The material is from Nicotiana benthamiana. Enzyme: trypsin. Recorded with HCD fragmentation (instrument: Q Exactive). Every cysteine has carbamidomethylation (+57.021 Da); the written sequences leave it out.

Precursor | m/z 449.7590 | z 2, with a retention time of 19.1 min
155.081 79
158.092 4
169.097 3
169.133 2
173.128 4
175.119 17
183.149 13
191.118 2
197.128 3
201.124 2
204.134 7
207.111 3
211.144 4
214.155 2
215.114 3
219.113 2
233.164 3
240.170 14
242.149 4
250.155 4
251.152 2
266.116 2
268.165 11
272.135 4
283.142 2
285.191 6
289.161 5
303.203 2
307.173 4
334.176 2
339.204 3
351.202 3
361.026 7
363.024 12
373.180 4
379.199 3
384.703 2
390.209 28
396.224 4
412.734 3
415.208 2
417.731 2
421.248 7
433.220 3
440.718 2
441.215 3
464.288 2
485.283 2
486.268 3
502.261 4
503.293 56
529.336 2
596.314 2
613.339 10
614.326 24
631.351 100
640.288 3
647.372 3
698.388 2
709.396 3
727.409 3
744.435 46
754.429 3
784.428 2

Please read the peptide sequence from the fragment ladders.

The precursor sits at m/z 449.7590 with charge 2+, so the neutral mass is 897.503 Da.

Beginning at water plus a proton (19.018), read the y ions from the C-terminus:
y1 175.119: +156.101 = R
y2 289.161: +114.042 = N
y3 390.209: +101.048 = T
y4 503.293: +113.084 = L/I
y5 631.351: +128.058 = Q
y6 744.435: +113.084 = L/I
Taking the last y ion from MH+ leaves 154.08 = perhaps G + P (order unknown)

b series, read from the N-terminus, beginning at a proton (1.007):
b2 155.081: +154.074 = perhaps G + P (order unknown)
b3 268.165: +113.084 = L/I
b4 396.224: +128.059 = Q

The steps fix (154.074 Da)LQLTNR, where a mass stands for residues that they leave open. Read L as L or I.

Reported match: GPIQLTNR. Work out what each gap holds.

GP weighs 154.074, for the gap of 154.074.
Its calculated mass is 897.503 Da, and the precursor gives 897.503.

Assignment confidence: very strong, 99%
Ions assigned: 175.119 [y1] | 289.161 [y2] | 390.209 [y3] | 503.293 [y4] | 631.351 [y5] | 744.435 [y6] | 421.248 [y7^2] | 155.081 [b2] | 268.165 [b3] | 396.224 [b4] | 158.092 [y1-NH3] | 272.135 [y2-NH3] | 373.180 [y3-NH3] | 485.283 [y4-H2O] | 486.268 [y4-NH3] | 613.339 [y5-H2O] | 614.326 [y5-NH3] | 307.173 [y5-H2O^2] | 727.409 [y6-NH3] | 412.734 [y7-NH3^2] | 250.155 [b3-H2O] | 379.199 [b4-NH3] | 240.170 [a3] | 183.149 [internal-PI-CO] | 211.144 [internal-PI] | 214.155 [internal-IQ-CO] | 242.149 [internal-IQ] | 339.204 [internal-PIQ]